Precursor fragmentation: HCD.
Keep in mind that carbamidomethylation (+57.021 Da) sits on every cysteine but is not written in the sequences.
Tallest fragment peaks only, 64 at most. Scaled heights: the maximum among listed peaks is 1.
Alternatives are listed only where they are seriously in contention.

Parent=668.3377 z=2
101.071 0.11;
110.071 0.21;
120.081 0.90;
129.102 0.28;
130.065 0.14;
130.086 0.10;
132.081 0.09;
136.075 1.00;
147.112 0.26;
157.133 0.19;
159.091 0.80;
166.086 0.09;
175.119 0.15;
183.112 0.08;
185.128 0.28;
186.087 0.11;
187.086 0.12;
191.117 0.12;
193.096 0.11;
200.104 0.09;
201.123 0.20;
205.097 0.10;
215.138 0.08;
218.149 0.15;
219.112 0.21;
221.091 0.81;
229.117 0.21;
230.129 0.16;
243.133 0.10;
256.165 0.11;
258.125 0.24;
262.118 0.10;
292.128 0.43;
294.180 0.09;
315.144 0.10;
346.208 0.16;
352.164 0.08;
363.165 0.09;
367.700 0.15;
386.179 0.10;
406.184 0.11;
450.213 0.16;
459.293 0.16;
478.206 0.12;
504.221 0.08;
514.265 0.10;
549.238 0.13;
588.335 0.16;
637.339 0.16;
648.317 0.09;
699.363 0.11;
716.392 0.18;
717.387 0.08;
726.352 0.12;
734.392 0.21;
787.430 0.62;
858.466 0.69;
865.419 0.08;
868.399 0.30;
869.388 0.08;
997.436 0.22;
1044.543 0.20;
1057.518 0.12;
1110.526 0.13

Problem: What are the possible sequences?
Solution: YGAWAAQELQAK
Confidence in the match: 0.99

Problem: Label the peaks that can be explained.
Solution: 101.07: Imm-Q, 129.10: y1-H2O, 130.09: y1-NH3, 136.08: Imm-Y, 147.11: y1, 159.09: Imm-W, 193.10: a2, 200.10: AQ internal, 201.12: y2-NH3, 215.14: EL-CO internal, 218.15: y2, 221.09: b2, 230.13: AW-CO internal, 243.13: EL internal, 258.13: AW internal, 292.13: b3, 315.14: GAW internal, 346.21: y3, 386.18: GAWA internal, 450.21: a4, 459.29: y4, 478.21: b4, 514.27: y9-NH3++, 588.34: y5, 699.36: y6-NH3, 716.39: y6, 787.43: y7, 858.47: y8, 1044.54: y9